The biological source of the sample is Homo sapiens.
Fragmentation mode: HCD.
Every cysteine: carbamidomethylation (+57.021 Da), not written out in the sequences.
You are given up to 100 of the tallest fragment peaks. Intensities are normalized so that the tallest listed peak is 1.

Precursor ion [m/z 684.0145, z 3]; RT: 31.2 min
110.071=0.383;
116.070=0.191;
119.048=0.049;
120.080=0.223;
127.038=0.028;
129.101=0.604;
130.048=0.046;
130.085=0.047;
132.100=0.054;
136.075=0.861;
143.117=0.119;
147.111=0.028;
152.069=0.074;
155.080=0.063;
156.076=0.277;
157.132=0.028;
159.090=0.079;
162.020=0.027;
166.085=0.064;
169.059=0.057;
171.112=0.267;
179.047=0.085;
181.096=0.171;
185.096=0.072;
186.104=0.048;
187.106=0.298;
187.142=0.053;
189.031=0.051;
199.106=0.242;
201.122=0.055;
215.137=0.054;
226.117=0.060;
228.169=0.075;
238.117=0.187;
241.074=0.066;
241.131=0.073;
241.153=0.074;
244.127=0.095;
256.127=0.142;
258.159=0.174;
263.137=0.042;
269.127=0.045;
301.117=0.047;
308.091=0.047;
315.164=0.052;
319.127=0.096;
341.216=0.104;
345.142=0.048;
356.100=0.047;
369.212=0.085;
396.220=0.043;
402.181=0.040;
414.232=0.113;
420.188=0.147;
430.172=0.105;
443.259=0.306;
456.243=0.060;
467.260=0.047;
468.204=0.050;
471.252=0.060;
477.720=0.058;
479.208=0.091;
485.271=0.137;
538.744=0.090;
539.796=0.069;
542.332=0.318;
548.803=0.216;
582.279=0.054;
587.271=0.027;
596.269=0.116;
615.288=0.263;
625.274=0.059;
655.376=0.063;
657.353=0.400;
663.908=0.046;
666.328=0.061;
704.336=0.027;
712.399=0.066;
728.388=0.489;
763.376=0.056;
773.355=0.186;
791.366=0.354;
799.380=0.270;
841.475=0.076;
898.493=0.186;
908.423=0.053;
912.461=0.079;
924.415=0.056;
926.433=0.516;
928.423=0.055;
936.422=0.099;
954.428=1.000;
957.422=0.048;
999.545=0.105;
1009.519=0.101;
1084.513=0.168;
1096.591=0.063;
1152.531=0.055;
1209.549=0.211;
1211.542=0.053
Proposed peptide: ELRMSSSYPTGLADVKAGPA
Match confidence: firm, 99%
Close rivals: none
Modified residues: none
Formula: C88H144N24O30S
Monoisotopic mass: 2049.0201 Da
Share of listed intensity explained: 57%
Protein's organism: Homo sapiens
Residues the ladder does not order: E1-S6, P19-A20
Assigned peaks:
  187.106 y2+ +PA
  244.127 y3+ +G
  315.164 y4+ +A
  443.259 y5+ +K
  542.332 y6+ +V
  657.353 y7+ +D
  728.388 y8+ +A
  841.475 y9+ +L
  898.493 y10+ +G
  999.545 y11+ +T
  1096.591 y12+ +P
  548.803 y12++
  704.336 b6+
  791.366 b7+ +S
  954.428 b8+ +Y
  477.720 b8++
  1152.531 b10+ +PT
  1209.549 b11+ +G
  226.117 y3-H2O+
  539.796 y12-H2O++
  773.355 b7-H2O+
  936.422 b8-H2O+
  596.269 b11-H2O++
  215.137 a2+
  763.376 a7+
  926.433 a8+
  143.117 int(GL-CO)
  155.080 int(GP)
  171.112 int(GL)
  181.096 int(PT-H2O)
  199.106 int(PT)
  228.169 int(VK)
  238.117 int(PTG-H2O)
  256.127 int(PTG)
  369.212 int(PTGL)
  414.232 int(ADVK)
  136.075 imm(Y)